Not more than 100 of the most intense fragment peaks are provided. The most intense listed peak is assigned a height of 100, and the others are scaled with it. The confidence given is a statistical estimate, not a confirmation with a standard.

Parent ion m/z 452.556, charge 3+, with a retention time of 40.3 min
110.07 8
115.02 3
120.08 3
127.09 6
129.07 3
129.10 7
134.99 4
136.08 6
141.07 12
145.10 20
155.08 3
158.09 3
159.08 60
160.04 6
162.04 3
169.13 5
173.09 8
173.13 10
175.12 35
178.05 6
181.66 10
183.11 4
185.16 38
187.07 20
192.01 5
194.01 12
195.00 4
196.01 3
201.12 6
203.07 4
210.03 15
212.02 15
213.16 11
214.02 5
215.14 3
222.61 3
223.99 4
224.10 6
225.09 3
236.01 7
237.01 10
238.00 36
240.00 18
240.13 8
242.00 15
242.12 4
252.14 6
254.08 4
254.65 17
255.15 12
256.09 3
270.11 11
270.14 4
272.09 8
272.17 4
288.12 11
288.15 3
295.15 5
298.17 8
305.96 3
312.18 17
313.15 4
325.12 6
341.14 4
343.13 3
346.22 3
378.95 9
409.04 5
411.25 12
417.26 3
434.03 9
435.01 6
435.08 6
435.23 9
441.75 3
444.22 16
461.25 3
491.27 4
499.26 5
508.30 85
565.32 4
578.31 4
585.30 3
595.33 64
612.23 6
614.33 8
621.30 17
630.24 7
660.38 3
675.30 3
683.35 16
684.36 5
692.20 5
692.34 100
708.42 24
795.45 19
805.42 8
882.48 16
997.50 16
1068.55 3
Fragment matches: 175.12 (y1 +R) | 312.18 (y2 +H) | 411.25 (y3 +V) | 508.30 (y4 +P) | 254.65 (y4²⁺) | 595.33 (y5 +S) | 298.17 (y5²⁺) | 708.42 (y6 +L) | 795.45 (y7 +S) | 882.48 (y8 +S) | 441.75 (y8²⁺) | 997.50 (y9 +D) | 499.26 (y9²⁺) | 1068.55 (y10 +A) | 585.30 (y11²⁺ +T) | 187.07 (b2 +DA) | 288.12 (b3 +T) | 158.09 (y1-NH3) | 295.15 (y2-NH3) | 491.27 (y4-NH3) | 578.31 (y5-NH3) | 270.11 (b3-H2O) | 341.14 (b4-H2O) | 630.24 (b7-H2O) | 159.08 (a2) | 145.10 (internal-AT-CO) | 155.08 (internal-AT-H2O) | 173.09 (internal-AT) | 173.13 (internal-SL-CO) | 183.11 (internal-SL-H2O) | 201.12 (internal-SL) | 203.07 (internal-DS) | 110.07 (immonium H)
Plausible peptides: {"DATADSSLSPVHR": 0.99}
Molecular formula: C55H90N18O22
Theoretical neutral mass: 1354.6477 Da
Bond coverage: 11 of 12
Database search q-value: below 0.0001
Protein: Carboxylesterase/phospholipase LipF (lipF, O06350)
Order taken from the database: D1-A2

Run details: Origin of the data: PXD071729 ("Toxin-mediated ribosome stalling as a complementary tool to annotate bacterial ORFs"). organism=Mycobacterium tuberculosis H37Rv. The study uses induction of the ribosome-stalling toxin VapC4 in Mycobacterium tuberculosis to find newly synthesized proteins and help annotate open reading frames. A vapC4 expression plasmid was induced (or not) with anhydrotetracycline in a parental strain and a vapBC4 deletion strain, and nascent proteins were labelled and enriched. Peptides were generated by digestion with trypsin. Source instrument: Orbitrap Eclipse.